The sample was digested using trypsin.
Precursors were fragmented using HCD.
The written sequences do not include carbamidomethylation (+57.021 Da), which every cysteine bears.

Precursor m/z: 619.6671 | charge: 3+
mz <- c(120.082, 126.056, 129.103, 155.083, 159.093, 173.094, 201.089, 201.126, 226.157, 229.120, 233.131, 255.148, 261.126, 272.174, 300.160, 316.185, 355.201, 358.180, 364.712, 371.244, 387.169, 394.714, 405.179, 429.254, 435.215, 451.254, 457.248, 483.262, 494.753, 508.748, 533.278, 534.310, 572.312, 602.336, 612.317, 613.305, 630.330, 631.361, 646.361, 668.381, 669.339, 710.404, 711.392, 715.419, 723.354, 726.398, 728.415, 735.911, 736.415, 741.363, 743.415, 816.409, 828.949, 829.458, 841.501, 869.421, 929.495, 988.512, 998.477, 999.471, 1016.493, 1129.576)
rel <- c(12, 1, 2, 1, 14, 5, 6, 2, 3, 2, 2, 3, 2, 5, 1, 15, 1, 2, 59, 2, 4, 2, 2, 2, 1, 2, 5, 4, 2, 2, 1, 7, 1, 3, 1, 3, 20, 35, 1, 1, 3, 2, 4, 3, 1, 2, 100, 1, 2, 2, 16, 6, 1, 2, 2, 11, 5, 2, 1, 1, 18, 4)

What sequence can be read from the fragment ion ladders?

Charge 3+ and m/z 619.6671 put the neutral mass of the precursor at 1855.979 Da.

From the C-terminus, the y series, with water plus one proton (19.018) as its origin:
y2 272.174: +253.156 = a mass that would fit P + R
y3 371.244: +99.070 = V
y4 534.310: +163.066 = Y
y5 631.361: +97.051 = P
y6 728.415: +97.054 = P
y7 841.501: +113.086 = L/I
End of the y ladder to MH+: 1015.49 = a gap that this step does not resolve

For the b series, read from the N-terminus and start from a proton (1.007):
b2 201.089: +200.082 = a mass that would fit A + E
b3 387.169: +186.080 = W
b5 612.317: +225.148 = a mass that would fit K + P
b6 741.363: +129.046 = E
b7 869.421: +128.058 = Q
b8 1016.493: +147.072 = F
b9 1129.576: +113.083 = L/I

Partial sequence: [gap 200.082]W[gap 225.148]EQFLPPYV[gap 253.156]. L stands for leucine or isoleucine, which have the same mass.

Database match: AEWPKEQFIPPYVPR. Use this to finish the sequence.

Gap 200.082 -> AE (200.080)
Gap 225.148 -> PK (225.148)
Gap 253.156 -> PR (253.154)
Total: 1855.962 Da calculated, 1855.979 Da from the precursor.

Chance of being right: 99%
Annotation:
imm. F	120.082
imm. W	159.093
a2	173.094
b2	201.089
int PK	226.157
int PY-28	233.131
y2-17	255.148
int PY	261.126
y2	272.174
y5^2	316.185
int PKE	355.201
int PPY	358.180
y6^2	364.712
y3	371.244
b3	387.169
int EQF	405.179
b7^2	435.215
int PPYV	457.248
int PKEQ	483.262
b8^2	508.748
int KEQF	533.278
y4	534.310
b5	612.317
int PKEQF	630.330
y5	631.361
y6-17	711.392
b6-18	723.354
y6	728.415
y12^2	735.911
y12^2 isotope	736.415
b6	741.363
int PKEQFI	743.415
y13^2	828.949
y13^2 isotope	829.458
y7	841.501
b7	869.421
b8-18	998.477
b8-17	999.471
b8	1016.493
b9	1129.576